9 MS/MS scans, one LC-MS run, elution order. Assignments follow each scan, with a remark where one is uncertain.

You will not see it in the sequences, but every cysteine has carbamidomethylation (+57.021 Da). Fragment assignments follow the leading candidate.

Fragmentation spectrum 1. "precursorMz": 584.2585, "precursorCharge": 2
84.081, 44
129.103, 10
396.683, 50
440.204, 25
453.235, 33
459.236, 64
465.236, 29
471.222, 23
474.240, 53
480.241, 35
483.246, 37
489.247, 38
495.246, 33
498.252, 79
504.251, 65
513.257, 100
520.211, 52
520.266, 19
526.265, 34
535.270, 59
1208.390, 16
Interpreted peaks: none made
Candidate peptides: no peptide assigned

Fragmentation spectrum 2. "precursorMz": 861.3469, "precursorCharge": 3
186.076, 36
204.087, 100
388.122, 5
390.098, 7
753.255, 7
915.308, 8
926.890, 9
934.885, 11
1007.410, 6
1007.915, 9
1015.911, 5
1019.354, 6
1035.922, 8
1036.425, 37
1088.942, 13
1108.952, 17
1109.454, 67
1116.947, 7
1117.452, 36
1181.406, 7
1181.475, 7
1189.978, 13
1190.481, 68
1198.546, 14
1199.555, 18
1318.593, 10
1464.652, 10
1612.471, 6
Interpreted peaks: none made
Candidate peptides: not identified

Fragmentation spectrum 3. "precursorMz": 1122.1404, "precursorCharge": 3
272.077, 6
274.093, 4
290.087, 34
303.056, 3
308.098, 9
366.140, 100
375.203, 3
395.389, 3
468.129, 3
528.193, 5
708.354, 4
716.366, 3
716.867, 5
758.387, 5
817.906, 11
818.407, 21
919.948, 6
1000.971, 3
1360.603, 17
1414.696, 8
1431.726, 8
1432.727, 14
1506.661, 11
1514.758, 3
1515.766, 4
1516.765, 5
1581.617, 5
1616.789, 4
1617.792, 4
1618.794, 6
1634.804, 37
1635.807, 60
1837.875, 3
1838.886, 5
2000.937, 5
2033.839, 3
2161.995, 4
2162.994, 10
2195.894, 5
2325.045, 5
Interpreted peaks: none made
Candidate peptides: not identified

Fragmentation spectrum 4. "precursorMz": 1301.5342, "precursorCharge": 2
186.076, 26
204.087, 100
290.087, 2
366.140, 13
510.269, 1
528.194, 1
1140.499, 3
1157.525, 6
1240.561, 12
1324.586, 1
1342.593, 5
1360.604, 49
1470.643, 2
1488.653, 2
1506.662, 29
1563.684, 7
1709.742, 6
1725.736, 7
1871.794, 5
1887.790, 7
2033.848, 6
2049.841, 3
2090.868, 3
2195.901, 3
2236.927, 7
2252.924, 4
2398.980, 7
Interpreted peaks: none made
Candidate peptides: unknown

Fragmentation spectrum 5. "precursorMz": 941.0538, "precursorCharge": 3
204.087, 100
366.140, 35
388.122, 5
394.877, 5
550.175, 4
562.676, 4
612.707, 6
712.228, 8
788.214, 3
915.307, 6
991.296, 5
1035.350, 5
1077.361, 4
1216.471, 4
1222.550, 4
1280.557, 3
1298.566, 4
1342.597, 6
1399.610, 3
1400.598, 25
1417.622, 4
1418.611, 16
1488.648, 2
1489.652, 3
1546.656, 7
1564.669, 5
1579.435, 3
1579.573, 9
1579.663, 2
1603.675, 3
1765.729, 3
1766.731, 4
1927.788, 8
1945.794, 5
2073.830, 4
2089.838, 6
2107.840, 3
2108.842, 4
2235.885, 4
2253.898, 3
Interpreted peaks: none made
Candidate peptides: none found

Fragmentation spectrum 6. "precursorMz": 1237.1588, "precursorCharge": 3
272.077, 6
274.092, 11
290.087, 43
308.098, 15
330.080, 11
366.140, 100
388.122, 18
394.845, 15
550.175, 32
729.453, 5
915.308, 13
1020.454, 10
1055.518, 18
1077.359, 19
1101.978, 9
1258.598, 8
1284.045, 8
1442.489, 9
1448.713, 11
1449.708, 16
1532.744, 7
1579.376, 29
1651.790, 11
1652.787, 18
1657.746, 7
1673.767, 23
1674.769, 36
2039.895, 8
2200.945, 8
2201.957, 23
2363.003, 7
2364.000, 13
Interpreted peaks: none made
Candidate peptides: no reliable match

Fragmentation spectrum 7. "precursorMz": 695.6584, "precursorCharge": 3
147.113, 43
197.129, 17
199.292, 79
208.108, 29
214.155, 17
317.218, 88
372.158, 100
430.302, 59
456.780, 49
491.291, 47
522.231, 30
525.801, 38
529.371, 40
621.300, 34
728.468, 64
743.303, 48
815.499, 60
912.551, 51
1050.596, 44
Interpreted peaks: 147.113: y1 | 317.218: y3 | 430.302: y4 | 529.371: y5 | 728.468: y7 | 815.499: y8 | 912.551: y9 | 456.780: y9^2+ | 491.291: y10-98^2+ | 372.158: b3-17 | 743.303: b6-18 | 214.155: a2
Candidate peptides:
- QLM[Oxidation]EQDASSS[Phospho]PSAQVIGLK 75%
- QLM[Oxidation]EQDAS[Phospho]SSPSAQVIGLK 10%
- QLM[Oxidation]EQDASS[Phospho]SPSAQVIGLK 5%
Organism: Homo sapiens

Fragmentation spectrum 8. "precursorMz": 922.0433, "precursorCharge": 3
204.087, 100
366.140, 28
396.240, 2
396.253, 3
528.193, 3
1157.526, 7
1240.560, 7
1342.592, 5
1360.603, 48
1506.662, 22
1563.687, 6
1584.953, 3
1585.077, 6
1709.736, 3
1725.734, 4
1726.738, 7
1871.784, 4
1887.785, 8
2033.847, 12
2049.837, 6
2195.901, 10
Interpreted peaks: none made
Candidate peptides: no confident match

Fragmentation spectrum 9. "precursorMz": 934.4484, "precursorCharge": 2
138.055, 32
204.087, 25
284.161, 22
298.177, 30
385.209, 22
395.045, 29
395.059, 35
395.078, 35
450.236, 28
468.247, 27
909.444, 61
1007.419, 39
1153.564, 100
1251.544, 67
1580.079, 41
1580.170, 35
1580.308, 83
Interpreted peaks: none made
Candidate peptides: not identified

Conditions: The sample analysed here came from Homo sapiens. The study examines how the DNA double strand break inducer etoposide changes phosphorylation of the NF-kB subunit RelA and its binding partners over time in U2OS cells. HA-RelA was immunoprecipitated from cells treated with etoposide for 30, 60 or 120 min or with DMSO vehicle, with three biological replicates each. Phosphopeptides were then quantified label-free. HA-RelA U2OS lysates; anti-HA magnetic bead IP, RapiGest elution, trypsin digestion, TiO2 phosphopeptide enrichment; nanoLC C18 80 min gradient on Q Exactive HF, DDA top 10. The digest was prepared with trypsin. Acquired on Q Exactive HF with HCD.